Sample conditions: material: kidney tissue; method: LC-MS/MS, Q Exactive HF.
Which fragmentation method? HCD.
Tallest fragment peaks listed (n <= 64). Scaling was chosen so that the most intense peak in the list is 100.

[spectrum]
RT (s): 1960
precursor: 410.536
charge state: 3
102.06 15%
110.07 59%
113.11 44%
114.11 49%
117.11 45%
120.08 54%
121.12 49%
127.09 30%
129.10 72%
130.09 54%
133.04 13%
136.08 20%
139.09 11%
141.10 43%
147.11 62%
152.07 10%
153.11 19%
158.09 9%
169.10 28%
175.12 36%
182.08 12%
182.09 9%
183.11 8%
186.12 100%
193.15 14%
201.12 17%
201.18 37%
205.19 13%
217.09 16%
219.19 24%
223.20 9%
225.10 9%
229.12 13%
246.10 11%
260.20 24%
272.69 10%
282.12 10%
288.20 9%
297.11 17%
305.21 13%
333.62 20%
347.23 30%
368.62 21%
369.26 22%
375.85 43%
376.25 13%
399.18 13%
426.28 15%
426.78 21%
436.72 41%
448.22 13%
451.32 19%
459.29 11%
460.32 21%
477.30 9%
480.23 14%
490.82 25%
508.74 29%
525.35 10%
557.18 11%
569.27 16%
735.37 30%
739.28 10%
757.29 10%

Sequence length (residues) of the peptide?
Its length is 11 residues.

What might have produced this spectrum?
NVGSHC[Carbamidomethyl]DLSLK (99%)

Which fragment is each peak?
147.11 (y1 +K) | 260.20 (y2 +L) | 347.23 (y3 +S) | 460.32 (y4 +L) | 735.37 (y6 +C[Carbamidomethyl]D) | 436.72 (y7++ +H) | 480.23 (y8++ +S) | 508.74 (y9++ +G) | 129.10 (y1-H2O) | 130.09 (y1-NH3) | 186.12 (a2) | 282.12 (int(GSH)) | 110.07 (imm H) | 133.04 (imm C(cam))

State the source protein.
Filamin-A (FLNA, P21333), residues 2155 to 2165.

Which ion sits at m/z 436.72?
The annotation at m/z 436.72 is y7++, which stands for the last 7 residues (HCDLSLK), charge 2+.

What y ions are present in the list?
y1, y2, y3, y4, y6, y7, y8 and y9.

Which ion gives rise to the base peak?
The peak at m/z 186.12 is a2: the first 2 residues (NV), charge 1+, minus CO.